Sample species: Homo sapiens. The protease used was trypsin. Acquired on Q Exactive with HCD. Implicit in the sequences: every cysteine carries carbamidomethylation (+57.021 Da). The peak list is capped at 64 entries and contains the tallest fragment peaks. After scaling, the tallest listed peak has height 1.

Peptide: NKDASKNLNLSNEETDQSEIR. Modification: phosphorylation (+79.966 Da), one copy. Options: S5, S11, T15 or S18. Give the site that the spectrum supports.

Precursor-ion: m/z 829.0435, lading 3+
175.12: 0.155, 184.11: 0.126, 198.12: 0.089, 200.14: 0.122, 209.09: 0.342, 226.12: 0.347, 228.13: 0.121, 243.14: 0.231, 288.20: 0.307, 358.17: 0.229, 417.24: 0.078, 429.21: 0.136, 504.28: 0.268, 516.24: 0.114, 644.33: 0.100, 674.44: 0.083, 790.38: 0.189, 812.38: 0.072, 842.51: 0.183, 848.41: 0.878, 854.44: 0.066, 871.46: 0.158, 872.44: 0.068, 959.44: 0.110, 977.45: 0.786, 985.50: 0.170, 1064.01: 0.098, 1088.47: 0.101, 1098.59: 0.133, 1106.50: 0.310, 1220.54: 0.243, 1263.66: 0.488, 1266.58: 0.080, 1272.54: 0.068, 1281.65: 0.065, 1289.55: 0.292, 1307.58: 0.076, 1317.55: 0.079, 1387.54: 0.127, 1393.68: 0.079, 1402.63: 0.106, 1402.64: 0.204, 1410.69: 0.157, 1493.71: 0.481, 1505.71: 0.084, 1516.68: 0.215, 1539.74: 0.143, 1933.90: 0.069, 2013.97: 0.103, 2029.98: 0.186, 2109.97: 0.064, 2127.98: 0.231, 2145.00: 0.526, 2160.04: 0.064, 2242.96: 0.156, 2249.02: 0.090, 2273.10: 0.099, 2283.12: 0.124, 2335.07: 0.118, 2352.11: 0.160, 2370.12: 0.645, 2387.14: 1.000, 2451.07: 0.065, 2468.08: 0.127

S11 fits y7 at 848.41, y8 at 977.45 and y9 at 1106.50; the alternative, T15, fails to. Localization to S11 is in line with b8 at 871.46, b9 at 985.50 and b10 at 1098.59; localization to S5 is not. The observation of y7 at 848.41, y8 at 977.45 and y9 at 1106.50 is consistent with S11 and inconsistent with S18. S11 carries the modification: NKDASKNLNLS[Phospho]NEETDQSEIR.

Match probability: 0.99
Annotation: {"848.41": "y7", "977.45": "y8", "2145.00": "y19-H3PO4", "226.12": "b2-NH3", "1106.50": "y9", "288.20": "y2", "1289.55": "y11-H3PO4", "504.28": "y4", "1220.54": "y10", "243.14": "b2", "358.17": "b3", "1516.68": "y13-H3PO4", "1402.64": "y12-H3PO4", "2029.98": "y18-H3PO4", "985.50": "b9", "871.46": "b8", "1410.69": "b13-H3PO4", "175.12": "y1", "1539.74": "b14-H3PO4", "429.21": "b4", "1098.59": "b10", "1387.54": "y11", "200.14": "internal NL-CO", "228.13": "internal NL", "516.24": "b5", "959.44": "y8-H2O", "1088.47": "y9-H2O", "644.33": "b6", "2273.10": "y20-H3PO4", "417.24": "y3", "854.44": "b8-NH3", "1281.65": "b12-H3PO4"}